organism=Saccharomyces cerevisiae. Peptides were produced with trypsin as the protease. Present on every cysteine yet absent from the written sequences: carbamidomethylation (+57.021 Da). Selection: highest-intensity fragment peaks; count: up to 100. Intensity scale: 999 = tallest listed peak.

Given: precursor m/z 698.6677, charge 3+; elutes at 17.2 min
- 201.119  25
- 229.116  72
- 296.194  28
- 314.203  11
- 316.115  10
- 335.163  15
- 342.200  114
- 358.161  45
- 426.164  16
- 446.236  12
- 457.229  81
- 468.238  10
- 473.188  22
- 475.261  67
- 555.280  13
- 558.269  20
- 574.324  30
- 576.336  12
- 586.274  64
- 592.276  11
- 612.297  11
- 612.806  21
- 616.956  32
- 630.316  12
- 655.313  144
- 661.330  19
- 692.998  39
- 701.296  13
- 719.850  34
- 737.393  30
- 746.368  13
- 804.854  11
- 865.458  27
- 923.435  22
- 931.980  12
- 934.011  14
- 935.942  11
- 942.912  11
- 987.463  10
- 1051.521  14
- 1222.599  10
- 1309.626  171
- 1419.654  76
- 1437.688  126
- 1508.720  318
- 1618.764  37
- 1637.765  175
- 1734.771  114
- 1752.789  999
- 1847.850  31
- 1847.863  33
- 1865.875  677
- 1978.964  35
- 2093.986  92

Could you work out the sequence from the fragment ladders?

From precursor m/z 698.6677 and charge 3+, the neutral mass comes to 2092.981 Da.

y ladder as read from the C-terminus, with water plus a proton (19.018) as the base:
y? 475.261: +456.243 = a gap (residues unknown)
y? 574.324: +99.063 = V
y? 737.393: +163.069 = Y
y? 865.458: +128.065 = Q
y? 1051.521: +186.063 = W
y? 1222.599: +171.078 = a mass that would fit G + N
y? 1309.626: +87.027 = S
y? 1437.688: +128.062 = Q
y? 1508.720: +71.032 = A
y? 1637.765: +129.045 = E
y? 1752.789: +115.024 = D
y? 1865.875: +113.086 = L/I
y? 1978.964: +113.089 = L/I
Spacing between the final y ion and MH+: 115.02 = D

b ladder as read from the N-terminus, with a proton (1.007) as the base:
b2 229.116: +228.109 = a mass that would fit D + L/I, or E + V, or M + P
b3 342.200: +113.084 = L/I
b4 457.229: +115.029 = D
b5 586.274: +129.045 = E

Partial sequence: DLLDEAQS[171.078 Da]WQYV[456.243 Da]. L stands for leucine or isoleucine, which have the same mass.

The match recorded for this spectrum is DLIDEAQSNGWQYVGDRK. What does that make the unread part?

- NG: calculated 171.064, observed 171.078
- GDRK: calculated 456.244, observed 456.243
The peptide's calculated mass is 2092.981 Da.

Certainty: 99%
Fragment annotation:
m/z 201.119: a2
m/z 229.116: b2
m/z 314.203: a3
m/z 316.115: internal DEA
m/z 342.200: b3
m/z 358.161: internal IDE
m/z 457.229: b4
m/z 475.261: y4
m/z 574.324: y5
m/z 586.274: b5
m/z 655.313: y11 2+
m/z 692.998: p-NH3 3+
m/z 737.393: y6
m/z 865.458: y7
m/z 1051.521: y8
m/z 1222.599: y10
m/z 1309.626: y11
m/z 1419.654: y12-H2O
m/z 1437.688: y12
m/z 1508.720: y13
m/z 1637.765: y14
m/z 1734.771: y15-H2O
m/z 1752.789: y15
m/z 1847.863: y16-H2O
m/z 1865.875: y16
m/z 1978.964: y17
m/z 2093.986: p